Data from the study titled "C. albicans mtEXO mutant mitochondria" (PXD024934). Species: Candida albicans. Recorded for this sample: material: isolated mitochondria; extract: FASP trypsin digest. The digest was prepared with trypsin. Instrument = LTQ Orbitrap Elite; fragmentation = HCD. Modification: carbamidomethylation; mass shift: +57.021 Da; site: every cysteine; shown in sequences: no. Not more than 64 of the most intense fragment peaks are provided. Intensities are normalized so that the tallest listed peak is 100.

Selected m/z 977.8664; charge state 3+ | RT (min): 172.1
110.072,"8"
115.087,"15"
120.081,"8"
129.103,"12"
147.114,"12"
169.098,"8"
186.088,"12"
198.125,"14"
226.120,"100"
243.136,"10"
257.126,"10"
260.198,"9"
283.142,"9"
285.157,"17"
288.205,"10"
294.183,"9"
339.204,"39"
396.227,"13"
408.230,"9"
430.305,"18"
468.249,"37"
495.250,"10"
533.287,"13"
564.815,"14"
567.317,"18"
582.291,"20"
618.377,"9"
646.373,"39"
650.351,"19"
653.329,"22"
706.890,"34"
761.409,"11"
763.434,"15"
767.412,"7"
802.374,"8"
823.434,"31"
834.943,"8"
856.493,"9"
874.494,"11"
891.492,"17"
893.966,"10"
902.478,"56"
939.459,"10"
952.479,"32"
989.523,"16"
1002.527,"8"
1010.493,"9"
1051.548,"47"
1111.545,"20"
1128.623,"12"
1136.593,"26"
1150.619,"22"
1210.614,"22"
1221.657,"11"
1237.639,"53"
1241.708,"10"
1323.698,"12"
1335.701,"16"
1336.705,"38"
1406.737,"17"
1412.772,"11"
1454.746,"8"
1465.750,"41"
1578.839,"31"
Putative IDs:
  LPANLHPLQSGIGNIANAVVEGLASSNFK - very strong, 99%
PTMs: none; Calculated mass: 2930.5614 Da; Explained intensity: 45%; Backbone bonds with an ion: 17 of 28; Protein's organism: Candida albicans; Observed mass: 2930.577 Da
Fragment assignments: {"H immonium": 110.072, "F immonium": 120.081, "y1-H2O": 129.103, "y1": 147.114, "internal-PA": 169.098, "internal-AN": 186.088, "internal-ANA": 257.126, "internal-PAN": 283.142, "internal-IGN": 285.157, "y2": 294.183, "internal-PLQ": 339.204, "b4": 396.227, "y3": 408.230, "internal-PANLH": 533.287, "b11++": 564.815, "y5": 582.291, "a6": 618.377, "b6": 646.373, "y6": 653.329, "b14++": 706.890, "b15++": 763.434, "y8": 823.434, "b18++": 891.492, "y9": 952.479, "y10": 1051.548, "b11": 1128.623, "y11": 1150.619, "y12": 1221.657, "b12": 1241.708, "y13": 1335.701, "y14": 1406.737, "b14": 1412.772}